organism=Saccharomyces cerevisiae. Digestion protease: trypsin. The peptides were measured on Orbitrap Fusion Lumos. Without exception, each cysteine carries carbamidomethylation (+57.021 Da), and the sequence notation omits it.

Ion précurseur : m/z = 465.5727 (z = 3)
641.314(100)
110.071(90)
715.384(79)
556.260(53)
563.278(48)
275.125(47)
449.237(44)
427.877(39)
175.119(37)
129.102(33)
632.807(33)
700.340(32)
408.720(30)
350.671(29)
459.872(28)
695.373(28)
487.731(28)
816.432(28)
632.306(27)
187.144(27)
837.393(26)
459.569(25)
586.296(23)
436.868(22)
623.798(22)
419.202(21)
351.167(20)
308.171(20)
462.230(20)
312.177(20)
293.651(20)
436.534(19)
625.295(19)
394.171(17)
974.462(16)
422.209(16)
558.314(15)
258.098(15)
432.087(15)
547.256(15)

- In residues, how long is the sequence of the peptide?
  12 residues in total.

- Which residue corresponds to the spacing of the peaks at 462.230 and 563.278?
  The difference is 101.048, which corresponds to threonine (T), residue mass 101.048.

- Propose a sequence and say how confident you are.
  1) IGLHHHHTSNNK 99%

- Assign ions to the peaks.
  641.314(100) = y11++
110.071(90) = Imm-H
715.384(79) = unknown
556.260(53) = y9++
563.278(48) = y5
275.125(47) = int. HH
449.237(44) = unknown
427.877(39) = y11+++
175.119(37) = unknown
129.102(33) = y1-H2O
632.807(33) = y11-H2O++ iso1
700.340(32) = y6
408.720(30) = unknown
350.671(29) = y6++
459.872(28) = unknown
695.373(28) = b6
487.731(28) = y8++
816.432(28) = unknown
632.306(27) = y11-H2O++
187.144(27) = unknown
837.393(26) = y7
459.569(25) = prec-H2O+++
586.296(23) = unknown
436.868(22) = unknown
623.798(22) = unknown
419.202(21) = y7++
351.167(20) = unknown
308.171(20) = int. GLH
462.230(20) = y4
312.177(20) = unknown
293.651(20) = unknown
436.534(19) = unknown
625.295(19) = unknown
394.171(17) = unknown
974.462(16) = y8
422.209(16) = unknown
558.314(15) = b5
258.098(15) = unknown
432.087(15) = unknown
547.256(15) = y9-H2O++